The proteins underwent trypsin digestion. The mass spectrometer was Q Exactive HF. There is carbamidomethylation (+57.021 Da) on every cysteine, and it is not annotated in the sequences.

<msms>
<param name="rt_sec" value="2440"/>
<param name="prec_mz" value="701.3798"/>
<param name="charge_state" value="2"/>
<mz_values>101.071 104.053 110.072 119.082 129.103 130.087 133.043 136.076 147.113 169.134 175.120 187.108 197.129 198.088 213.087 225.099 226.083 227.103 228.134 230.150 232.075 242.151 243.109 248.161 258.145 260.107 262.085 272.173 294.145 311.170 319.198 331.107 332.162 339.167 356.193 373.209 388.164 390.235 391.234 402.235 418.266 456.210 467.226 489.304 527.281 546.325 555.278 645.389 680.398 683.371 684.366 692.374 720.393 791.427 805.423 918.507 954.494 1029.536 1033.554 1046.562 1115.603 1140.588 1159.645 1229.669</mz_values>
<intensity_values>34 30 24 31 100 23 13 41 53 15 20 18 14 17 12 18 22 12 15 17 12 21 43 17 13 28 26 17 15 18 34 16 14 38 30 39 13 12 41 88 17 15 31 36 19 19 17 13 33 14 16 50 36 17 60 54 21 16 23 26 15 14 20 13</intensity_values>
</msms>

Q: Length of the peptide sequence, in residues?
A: Its length is 12 residues.

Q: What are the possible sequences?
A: QNLQICVQVATK
ID confidence: almost certain, 99%

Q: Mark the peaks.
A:
m/z 101.071: a1
m/z 129.103: y1-H2O
m/z 130.087: y1-NH3
m/z 133.043: Imm-C(cam)
m/z 147.113: y1
m/z 225.099: b2-H2O
m/z 226.083: b2-NH3
m/z 230.150: y2-H2O
m/z 243.109: b2
m/z 248.161: y2
m/z 319.198: y3
m/z 339.167: b3-NH3
m/z 356.193: b3
m/z 388.164: int(CVQ)
m/z 418.266: y4
m/z 467.226: b4-NH3
m/z 546.325: y5
m/z 645.389: y6
m/z 692.374: parent-H2O(2+)
m/z 805.423: y7
m/z 918.507: y8
m/z 1029.536: y9-NH3
m/z 1046.562: y9
m/z 1159.645: y10

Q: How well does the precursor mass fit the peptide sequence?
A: Calculated m/z: 701.3796; error: +0.3 ppm.

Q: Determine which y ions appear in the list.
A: y1, y2, y3, y4, y5, y6, y7, y8, y9 and y10.

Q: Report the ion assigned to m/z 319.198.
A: The annotation at m/z 319.198 is y3, which stands for the last 3 residues (ATK), charge 1+.

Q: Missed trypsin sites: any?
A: Missed cleavages: none.